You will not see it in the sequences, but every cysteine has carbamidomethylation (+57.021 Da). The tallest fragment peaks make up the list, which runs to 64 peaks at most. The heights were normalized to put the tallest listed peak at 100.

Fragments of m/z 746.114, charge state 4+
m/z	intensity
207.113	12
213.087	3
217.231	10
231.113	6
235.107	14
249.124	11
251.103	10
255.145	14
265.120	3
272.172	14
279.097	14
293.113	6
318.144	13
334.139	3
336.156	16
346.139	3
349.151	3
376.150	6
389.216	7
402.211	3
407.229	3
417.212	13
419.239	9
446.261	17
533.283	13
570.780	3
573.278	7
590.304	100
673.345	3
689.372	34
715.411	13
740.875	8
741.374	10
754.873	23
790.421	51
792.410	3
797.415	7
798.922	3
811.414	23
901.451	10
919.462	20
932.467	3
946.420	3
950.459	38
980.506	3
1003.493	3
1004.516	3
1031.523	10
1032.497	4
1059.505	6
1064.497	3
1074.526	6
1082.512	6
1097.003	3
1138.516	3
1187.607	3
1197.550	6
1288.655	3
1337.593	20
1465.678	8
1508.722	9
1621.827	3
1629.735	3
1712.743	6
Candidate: YATVKPIRDEDGYIYDYETVGNFPR
Confidence in the match: very strong, 99%
Protein match: Formate acetyltransferase (pfl, Q59934)
Residues: 541-565
Organism: Streptococcus mutans
Observed mass: 2980.427 Da
Peak assignments: 590.304 y5+, 790.421 y7+, 950.459 b16++, 689.372 y6+, 811.414 b14++, 754.873 b13++, 919.462 y8+, 336.156 b3+, 272.172 y2+, 279.097 int YD, 235.107 b2+, 255.145 y2-NH3+, 417.212 b4-H2O+, 318.144 b3-H2O+, 533.283 y4+, 207.113 a2+, 901.451 y8-H2O+, 251.103 int YD-CO, 419.239 y3+, 1508.722 b13+, 573.278 y5-NH3+, 293.113 int YE, 1197.550 y10+, 1138.516 b19-NH3++, 673.345 b12++, 402.211 y3-NH3+, 1621.827 b14+, 265.120 int YE-CO, 1288.655 b11+

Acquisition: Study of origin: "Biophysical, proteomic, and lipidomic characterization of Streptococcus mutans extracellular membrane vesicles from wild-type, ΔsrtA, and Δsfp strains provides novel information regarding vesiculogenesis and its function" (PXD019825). The specimen is from Streptococcus mutans serotype C. enzyme=trypsin. Data acquired on Q Exactive HF.